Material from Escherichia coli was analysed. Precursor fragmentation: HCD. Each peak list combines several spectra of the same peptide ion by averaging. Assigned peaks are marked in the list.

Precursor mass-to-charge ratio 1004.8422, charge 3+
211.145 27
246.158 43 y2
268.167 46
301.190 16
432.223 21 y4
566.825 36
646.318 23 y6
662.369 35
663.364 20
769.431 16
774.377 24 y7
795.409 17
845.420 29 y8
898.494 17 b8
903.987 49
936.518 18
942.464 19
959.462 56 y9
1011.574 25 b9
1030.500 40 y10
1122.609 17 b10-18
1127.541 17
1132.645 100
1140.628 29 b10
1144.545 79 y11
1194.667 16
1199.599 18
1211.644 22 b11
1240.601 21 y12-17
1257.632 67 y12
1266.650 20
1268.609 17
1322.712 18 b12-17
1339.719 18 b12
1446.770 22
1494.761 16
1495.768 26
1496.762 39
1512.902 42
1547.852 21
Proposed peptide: VLEKIADELEAQSESILNANAQDVADAR
Confidence: near certain, 99%
Mods: none
Molecular formula: C126H210N36O49
Intensity explained: 46%
Backbone bonds with an ion: 14 of 27
Stretches of unproven order: V1-E8, S13-I16, D23-V24, A25-D26, A27-R28